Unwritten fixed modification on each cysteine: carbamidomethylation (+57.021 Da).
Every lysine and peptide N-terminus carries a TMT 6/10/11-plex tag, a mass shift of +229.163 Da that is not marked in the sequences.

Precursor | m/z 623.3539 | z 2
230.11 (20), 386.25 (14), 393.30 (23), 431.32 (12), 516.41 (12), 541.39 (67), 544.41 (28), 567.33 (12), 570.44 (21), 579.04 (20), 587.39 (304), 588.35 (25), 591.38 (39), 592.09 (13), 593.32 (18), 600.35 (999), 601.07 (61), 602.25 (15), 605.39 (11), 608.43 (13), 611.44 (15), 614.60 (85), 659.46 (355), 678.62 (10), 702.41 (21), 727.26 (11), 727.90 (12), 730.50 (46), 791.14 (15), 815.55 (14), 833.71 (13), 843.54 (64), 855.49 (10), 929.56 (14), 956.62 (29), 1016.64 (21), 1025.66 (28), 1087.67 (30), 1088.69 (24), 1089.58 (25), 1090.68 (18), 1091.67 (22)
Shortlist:
  SNIDALLS[Formyl]R	fairly high, 85%
Modifications: formylation on S8; Elemental formula: C50[13C]4H93N14[15N]O18; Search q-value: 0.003; Protein's organism: Homo sapiens; Neutral mass: 1244.693 Da; Residues the ladder does not order: S1-I3, S8-R9
Interpreted peaks: 587.39 [y5], 544.41 [b3], 659.46 [b4], 730.50 [b5], 843.54 [b6], 956.62 [b7], 570.44 [y5-NH3], 614.60 [p-H2O^2+], 588.35 [y5 iso1]

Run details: Organism: Homo sapiens. Recorded for this sample: run type: fraction series; strain: Jurkat; material: cells; health: T-cell acute lymphoblastic leukemia cell line; time: 4 hours; tmt channels: vehicle (DMSO) x3, ALV1 1 µM, ALV2 1 µM; fraction: 17. The protein sample was treated with trypsin for digestion. Acquisition details: instrument Orbitrap Fusion Lumos, fragmentation CID. Fragments were measured at unit resolution, so match them within 0.5 m/z.